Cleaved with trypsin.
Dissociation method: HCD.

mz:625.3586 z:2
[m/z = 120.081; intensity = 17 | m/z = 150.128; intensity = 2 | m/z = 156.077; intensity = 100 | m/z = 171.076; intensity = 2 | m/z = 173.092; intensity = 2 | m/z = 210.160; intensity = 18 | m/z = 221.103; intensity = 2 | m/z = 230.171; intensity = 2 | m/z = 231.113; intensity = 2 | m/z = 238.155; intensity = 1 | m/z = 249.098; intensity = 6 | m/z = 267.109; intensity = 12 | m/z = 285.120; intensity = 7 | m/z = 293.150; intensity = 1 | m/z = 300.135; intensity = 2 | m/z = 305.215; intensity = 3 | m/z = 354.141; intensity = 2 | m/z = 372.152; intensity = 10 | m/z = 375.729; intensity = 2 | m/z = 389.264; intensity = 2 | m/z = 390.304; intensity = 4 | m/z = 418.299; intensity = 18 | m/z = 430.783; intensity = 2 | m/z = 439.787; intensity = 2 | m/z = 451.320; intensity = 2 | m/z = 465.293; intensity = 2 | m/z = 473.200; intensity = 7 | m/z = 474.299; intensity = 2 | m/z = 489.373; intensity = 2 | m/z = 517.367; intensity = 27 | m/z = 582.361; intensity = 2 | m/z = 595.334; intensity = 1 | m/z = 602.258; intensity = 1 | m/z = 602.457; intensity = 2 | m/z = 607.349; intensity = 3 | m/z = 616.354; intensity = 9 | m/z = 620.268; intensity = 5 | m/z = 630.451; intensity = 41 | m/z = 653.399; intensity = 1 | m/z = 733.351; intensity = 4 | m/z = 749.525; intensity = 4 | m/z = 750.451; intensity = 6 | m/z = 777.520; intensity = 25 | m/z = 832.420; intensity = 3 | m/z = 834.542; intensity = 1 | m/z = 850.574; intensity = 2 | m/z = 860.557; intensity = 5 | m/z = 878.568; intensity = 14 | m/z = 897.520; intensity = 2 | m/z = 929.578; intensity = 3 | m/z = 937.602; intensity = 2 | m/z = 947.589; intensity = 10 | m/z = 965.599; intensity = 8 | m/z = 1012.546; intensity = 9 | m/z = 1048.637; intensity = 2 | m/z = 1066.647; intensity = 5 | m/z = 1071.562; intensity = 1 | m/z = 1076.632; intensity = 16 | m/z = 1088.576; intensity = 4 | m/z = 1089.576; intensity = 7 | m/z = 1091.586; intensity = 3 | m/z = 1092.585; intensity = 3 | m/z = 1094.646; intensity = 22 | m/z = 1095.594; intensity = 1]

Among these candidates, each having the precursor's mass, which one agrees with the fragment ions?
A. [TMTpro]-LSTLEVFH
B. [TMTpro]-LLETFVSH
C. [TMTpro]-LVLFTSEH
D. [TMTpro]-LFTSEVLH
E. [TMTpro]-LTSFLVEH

Candidate C. Matched b and y ions: 5 for A, 4 for B, 14 for C, 4 for D and 6 for E.

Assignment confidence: firm, 99%
Fragment matches: 120.081 [immonium F], 156.077 [y1], 267.109 [y2-H2O], 285.120 [y2], 305.215 [whole tag], 354.141 [y3-H2O], 372.152 [y3], 390.304 [a1], 418.299 [b1], 473.200 [y4], 489.373 [a2], 517.367 [b2], 602.258 [y5-H2O], 602.457 [a3], 616.354 [prec-H2O^2+], 620.268 [y5], 630.451 [b3], 733.351 [y6], 749.525 [a4], 777.520 [b4], 832.420 [y7], 850.574 [a5], 860.557 [b5-H2O], 878.568 [b5], 937.602 [a6], 947.589 [b6-H2O], 965.599 [b6], 1066.647 [a7], 1076.632 [b7-H2O], 1094.646 [b7]